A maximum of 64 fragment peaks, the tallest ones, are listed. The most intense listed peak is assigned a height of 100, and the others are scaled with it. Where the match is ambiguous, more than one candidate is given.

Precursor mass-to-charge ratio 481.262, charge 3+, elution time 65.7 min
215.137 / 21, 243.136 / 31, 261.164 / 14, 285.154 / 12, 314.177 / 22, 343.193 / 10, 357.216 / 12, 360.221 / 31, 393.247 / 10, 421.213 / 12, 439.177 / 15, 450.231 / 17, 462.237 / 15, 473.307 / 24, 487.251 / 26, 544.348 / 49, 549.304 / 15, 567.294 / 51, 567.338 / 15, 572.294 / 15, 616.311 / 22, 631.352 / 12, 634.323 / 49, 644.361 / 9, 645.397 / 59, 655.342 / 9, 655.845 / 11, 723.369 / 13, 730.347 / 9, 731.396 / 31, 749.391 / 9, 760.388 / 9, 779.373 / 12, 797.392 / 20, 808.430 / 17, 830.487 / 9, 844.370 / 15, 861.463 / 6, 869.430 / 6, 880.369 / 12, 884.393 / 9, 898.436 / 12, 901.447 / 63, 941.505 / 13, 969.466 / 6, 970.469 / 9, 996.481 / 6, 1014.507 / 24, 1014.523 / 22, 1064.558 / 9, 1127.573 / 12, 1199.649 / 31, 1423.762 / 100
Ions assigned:
y3 +VNK	360.221
y4 +I	473.307
y5 +A	544.348
y6 +T	645.397
b4	487.251
b5 +F	634.323
b6 +Y	797.392
b7 +T	898.436
b8 +A	969.466
y3-NH3	343.193
b5-H2O	616.311
b6-H2O	779.373
b9-H2O	1064.558
What it could be:
* KQETFYTAIVNK: 99%
Modifications: none
Molecular formula: C66H104N16O20
Explained intensity: 31%
Bond coverage: 6 of 11
Order not shown by the fragments: K1-T4, V10-K12

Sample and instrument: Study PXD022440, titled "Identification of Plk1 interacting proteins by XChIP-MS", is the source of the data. The sample analysed here came from Xenopus laevis. The digestion used trypsin. The mass spectrometer was TripleTOF 4600.